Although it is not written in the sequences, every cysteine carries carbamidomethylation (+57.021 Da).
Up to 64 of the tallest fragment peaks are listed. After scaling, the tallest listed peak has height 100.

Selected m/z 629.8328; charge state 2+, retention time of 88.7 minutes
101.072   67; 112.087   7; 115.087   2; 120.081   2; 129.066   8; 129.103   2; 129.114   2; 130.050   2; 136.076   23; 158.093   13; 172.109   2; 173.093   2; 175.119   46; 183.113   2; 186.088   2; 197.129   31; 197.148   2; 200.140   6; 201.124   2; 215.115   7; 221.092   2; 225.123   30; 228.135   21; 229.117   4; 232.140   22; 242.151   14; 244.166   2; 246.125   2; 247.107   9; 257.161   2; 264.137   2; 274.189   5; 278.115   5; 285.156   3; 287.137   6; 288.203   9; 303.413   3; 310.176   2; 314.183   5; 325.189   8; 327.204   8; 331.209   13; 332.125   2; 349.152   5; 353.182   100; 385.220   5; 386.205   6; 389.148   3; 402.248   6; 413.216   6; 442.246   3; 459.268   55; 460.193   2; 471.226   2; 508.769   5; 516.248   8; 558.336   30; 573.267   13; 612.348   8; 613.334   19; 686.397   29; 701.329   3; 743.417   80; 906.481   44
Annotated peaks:
353.182 → b3
743.417 → y9
101.072 → Q immonium
459.268 → y5
175.119 → y1
906.481 → y10
197.129 → a2
558.336 → y6
225.123 → b2
686.397 → y8
136.076 → Y immonium
232.140 → y2
228.135 → internal GAV
242.151 → internal LQ
158.093 → y1-NH3
573.267 → b5
331.209 → y3
327.204 → internal VGAV
129.066 → internal GA
612.348 → y7-NH3
516.248 → b4
325.189 → a3
112.087 → R-NH3 immonium
215.115 → y2-NH3
402.248 → y4
349.152 → internal QYG
385.220 → y4-NH3
278.115 → internal YGG
314.183 → y3-NH3
285.156 → internal GGAV
701.329 → b7
442.246 → y5-NH3
129.114 → R immonium
221.092 → internal YG
186.088 → internal GGA
Peptide candidates: {"[Gln->pyro-Glu]-QLQYGGAVGAVGR": "high, 99%"}
Chemical formula: C55H87N17O17
Calculated monoisotopic mass: 1257.6466 Da
Explained intensity: 86%
Cleavages seen: 10 of 12
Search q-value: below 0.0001
Protein's organism: Felis catus
Observed mass: 1257.651 Da
Residues whose order the peaks leave open: Q1-L2, G6-A7

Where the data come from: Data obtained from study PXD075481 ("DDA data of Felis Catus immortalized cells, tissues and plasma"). Organism(s): Felis catus. Recorded for this sample: material: brain tissue; health: healthy. The protein sample was treated with trypsin for digestion. MS/MS on Q Exactive HF, fragmentation by HCD.